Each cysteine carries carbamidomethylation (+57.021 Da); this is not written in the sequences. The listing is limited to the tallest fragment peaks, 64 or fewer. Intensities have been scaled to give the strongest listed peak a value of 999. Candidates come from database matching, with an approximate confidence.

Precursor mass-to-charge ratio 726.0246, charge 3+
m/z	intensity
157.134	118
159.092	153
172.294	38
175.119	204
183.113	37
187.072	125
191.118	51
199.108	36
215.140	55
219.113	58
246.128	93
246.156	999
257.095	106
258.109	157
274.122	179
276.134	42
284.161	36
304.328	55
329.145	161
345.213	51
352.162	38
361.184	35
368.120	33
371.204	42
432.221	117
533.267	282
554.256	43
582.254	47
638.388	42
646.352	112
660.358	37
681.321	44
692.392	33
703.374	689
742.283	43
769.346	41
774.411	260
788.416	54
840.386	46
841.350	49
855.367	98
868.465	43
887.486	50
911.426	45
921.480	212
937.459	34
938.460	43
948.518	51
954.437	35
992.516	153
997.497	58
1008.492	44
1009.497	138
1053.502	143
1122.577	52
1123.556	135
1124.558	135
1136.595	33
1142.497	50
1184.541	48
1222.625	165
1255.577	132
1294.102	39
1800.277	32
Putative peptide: ICTLDDHVVMAFAGLTADAR, probability 0.99
Formula: C93H150N26O30S2; Monoisotopic mass: 2175.0453 Da; Precursor mass error: +3.1 ppm; Bond coverage: 14 of 19; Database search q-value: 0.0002; Order not shown by the fragments: I1-C2, T3-H7
Assignments:
157.134	118	none
159.092	153	none
172.294	38	none
175.119	204	y1
183.113	37	none
187.072	125	AD internal
191.118	51	AF-CO internal
199.108	36	none
215.140	55	TL internal
219.113	58	AF internal
246.128	93	a2
246.156	999	y2
257.095	106	none
258.109	157	ADA internal
274.122	179	b2
276.134	42	FAG internal
284.161	36	none
304.328	55	none
329.145	161	none
345.213	51	none
352.162	38	DHV internal
361.184	35	y3
368.120	33	DDH internal
371.204	42	none
432.221	117	y4
533.267	282	y5
554.256	43	none
582.254	47	none
638.388	42	none
646.352	112	y6
660.358	37	none
681.321	44	none
692.392	33	none
703.374	689	y7
742.283	43	none
769.346	41	none
774.411	260	y8
788.416	54	none
840.386	46	none
841.350	49	none
855.367	98	b7
868.465	43	none
887.486	50	none
911.426	45	none
921.480	212	y9
937.459	34	none
938.460	43	none
948.518	51	none
954.437	35	b8
992.516	153	y10
997.497	58	none
1008.492	44	none
1009.497	138	none
1053.502	143	b9
1122.577	52	none
1123.556	135	y11
1124.558	135	y11 iso1
1136.595	33	none
1142.497	50	none
1184.541	48	b10
1222.625	165	y12
1255.577	132	b11
1294.102	39	none
1800.277	32	none

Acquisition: The protease here was trypsin. What were the spectra measured on? Q Exactive.